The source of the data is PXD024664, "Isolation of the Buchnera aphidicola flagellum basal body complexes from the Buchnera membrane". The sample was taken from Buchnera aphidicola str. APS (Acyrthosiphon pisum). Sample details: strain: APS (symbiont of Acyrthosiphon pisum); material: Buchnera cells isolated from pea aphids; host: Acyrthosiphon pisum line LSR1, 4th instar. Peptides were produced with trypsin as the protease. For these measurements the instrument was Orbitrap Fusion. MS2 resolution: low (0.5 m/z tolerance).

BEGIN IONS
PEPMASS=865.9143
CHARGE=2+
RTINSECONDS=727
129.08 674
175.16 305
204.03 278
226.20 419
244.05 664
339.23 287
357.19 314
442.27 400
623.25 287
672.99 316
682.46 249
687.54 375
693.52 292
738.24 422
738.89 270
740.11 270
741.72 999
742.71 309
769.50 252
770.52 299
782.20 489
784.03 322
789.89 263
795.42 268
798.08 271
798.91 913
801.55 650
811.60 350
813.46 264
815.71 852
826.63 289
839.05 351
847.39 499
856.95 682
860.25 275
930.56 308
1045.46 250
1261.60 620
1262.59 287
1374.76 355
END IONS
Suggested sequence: DKIISEDNEHTSQSK (0.90)
Bond coverage: 5 of 14; Observed mass: 1729.814 Da; Order taken from the database: D1-I3, S5-E6, N8-E9, H10-K15
Fragment matches: precursor-H2O 2+ at 856.95, b7 at 801.55, y11 at 1261.60, b2-H2O at 226.20, y6 at 687.54, y12 at 1374.76, b3 at 357.19, y8 at 930.56, b3-H2O at 339.23, y11 iso1 at 1262.59, y9 at 1045.46